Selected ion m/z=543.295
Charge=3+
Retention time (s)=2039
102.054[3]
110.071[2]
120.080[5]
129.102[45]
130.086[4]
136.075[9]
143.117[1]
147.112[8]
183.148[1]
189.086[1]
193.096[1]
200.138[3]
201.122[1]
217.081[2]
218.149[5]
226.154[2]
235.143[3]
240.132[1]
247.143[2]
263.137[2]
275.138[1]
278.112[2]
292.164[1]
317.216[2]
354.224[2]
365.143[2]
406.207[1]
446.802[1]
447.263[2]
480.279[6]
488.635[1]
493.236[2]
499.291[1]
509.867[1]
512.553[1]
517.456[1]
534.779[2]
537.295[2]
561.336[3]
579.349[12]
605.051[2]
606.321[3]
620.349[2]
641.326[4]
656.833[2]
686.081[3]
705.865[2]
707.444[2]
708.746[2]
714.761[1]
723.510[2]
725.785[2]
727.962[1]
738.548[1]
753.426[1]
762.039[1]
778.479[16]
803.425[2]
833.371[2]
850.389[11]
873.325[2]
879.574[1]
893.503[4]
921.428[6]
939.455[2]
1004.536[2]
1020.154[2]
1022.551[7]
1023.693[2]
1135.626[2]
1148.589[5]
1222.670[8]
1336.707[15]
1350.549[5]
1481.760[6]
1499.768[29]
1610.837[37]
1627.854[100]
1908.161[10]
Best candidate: KYNSLEDAKVYVAK (0.99)
Molecular formula: C74H118N18O23
Monoisotopic mass: 1626.8617 Da
Source protein: Thioredoxin domain-containing protein 5 (TXNDC5, A0A3Q1LUG9)
Residues the ladder does not order: none
Peak annotations: 102.054 is Imm-E; 129.102 is y1-H2O; 130.086 is y1-NH3; 136.075 is Imm-Y; 147.112 is y1; 200.138 is y2-H2O; 201.122 is y2-NH3; 218.149 is y2; 275.138 is b2-NH3; 292.164 is b2; 317.216 is y3; 354.224 is y6++; 365.143 is internal YNS; 406.207 is b3; 480.279 is y4; 493.236 is b4; 537.295 is prec-H2O+++; 579.349 is y5; 606.321 is b5; 705.865 is b12++; 707.444 is y6; 778.479 is y7; 833.371 is b7-NH3; 850.389 is b7; 893.503 is y8; 921.428 is b8; 1004.536 is y9-H2O; 1022.551 is y9; 1135.626 is y10; 1148.589 is b10; 1222.670 is y11; 1336.707 is y12; 1481.760 is b13; 1499.768 is y13; 1627.854 is prec

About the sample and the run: The sample was taken from Bos taurus. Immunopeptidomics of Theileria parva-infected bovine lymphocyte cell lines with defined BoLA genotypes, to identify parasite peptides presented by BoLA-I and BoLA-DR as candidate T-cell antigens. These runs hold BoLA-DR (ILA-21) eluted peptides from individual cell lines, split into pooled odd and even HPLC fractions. The peptides were analyzed without enzymatic digestion.